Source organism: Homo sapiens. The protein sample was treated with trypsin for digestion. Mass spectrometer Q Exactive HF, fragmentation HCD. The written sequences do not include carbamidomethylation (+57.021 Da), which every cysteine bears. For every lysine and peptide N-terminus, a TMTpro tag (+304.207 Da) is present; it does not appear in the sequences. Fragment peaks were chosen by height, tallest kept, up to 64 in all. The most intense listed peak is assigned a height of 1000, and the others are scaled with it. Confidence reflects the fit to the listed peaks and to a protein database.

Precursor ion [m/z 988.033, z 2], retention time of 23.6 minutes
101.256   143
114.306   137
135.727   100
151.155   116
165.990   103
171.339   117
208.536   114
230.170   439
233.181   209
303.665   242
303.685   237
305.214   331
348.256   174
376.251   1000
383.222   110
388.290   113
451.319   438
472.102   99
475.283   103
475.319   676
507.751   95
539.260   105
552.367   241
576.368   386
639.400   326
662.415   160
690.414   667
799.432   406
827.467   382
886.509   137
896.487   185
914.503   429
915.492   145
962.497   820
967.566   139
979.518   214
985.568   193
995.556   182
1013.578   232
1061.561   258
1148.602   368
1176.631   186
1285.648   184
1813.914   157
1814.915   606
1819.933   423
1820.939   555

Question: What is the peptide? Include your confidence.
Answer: {"AVTNHSVYCSTK": 0.99}

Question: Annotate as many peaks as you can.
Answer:
whole tag	305.214
a1	348.256
b1	376.251
y1	451.319
b2	475.319
y2	552.367
b3	576.368
y3	639.400
a4	662.415
b4	690.414
y4	799.432
b5	827.467
a6	886.509
b6-H2O	896.487
b6	914.503
y5	962.497
p-NH3(2+)	979.518
a7	985.568
b7-H2O	995.556
b7	1013.578
y6	1061.561
y7	1148.602
b8	1176.631
y8	1285.648

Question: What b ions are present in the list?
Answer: b1, b2, b3, b4, b5, b6, b7 and b8.

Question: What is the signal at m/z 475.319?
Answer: The peak at m/z 475.319 is b2: the first 2 residues (AV), charge 1+.